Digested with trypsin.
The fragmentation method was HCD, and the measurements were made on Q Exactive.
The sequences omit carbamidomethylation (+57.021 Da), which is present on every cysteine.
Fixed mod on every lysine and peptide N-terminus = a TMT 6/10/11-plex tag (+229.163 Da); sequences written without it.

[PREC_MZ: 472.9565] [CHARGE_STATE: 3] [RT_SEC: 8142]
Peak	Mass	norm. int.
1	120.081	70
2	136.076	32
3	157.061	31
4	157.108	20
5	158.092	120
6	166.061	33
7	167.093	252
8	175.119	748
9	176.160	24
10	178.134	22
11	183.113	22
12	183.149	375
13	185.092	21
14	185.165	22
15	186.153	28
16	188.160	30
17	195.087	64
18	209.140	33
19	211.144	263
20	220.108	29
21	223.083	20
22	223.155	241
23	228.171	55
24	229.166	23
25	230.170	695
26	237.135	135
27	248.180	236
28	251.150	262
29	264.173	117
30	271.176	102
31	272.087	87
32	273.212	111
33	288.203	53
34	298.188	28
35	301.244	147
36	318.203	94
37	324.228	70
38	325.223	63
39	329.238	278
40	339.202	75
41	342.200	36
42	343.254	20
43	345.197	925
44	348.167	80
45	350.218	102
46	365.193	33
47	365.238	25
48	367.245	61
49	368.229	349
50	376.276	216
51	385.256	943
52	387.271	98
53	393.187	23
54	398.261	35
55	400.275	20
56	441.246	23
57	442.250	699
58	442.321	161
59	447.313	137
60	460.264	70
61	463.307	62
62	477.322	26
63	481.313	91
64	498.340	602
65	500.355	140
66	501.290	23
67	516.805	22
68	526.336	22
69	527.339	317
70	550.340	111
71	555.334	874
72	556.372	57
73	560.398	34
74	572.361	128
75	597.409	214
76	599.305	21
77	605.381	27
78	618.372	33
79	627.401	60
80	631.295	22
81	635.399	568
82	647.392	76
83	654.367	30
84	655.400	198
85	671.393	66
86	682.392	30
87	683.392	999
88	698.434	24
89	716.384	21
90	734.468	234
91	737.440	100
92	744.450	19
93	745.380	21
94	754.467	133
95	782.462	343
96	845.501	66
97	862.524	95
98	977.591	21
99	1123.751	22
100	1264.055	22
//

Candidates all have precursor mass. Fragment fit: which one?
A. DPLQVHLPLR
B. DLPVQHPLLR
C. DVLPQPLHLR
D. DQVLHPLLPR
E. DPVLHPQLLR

Answer A: DPLQVHLPLR.

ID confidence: 0.99
Peak identities: 683.392 b4; 385.256 y3; 345.197 b1; 555.334 b3; 175.119 y1; 442.250 b2; 230.170 intact tag; 498.340 y4; 635.399 y5; 183.149 internal PL-CO; 368.229 y3-NH3; 782.462 b5; 527.339 a3; 211.144 internal PL; 251.150 internal HL; 223.155 internal HL-CO; 734.468 y6; 655.400 a4; 237.135 internal VH; 754.467 a5; 158.092 y1-NH3; 350.218 internal VHL; 271.176 y2-NH3; 862.524 y7; 318.203 y5++; 481.313 y4-NH3; 339.202 internal PLQ; 324.228 internal LPL; 460.264 b6++; 845.501 y7-NH3; 367.245 y3-H2O; 288.203 y2; 365.193 internal QVH; 209.140 internal VH-CO; 618.372 y5-NH3; 516.805 b7++; 157.108 y1-H2O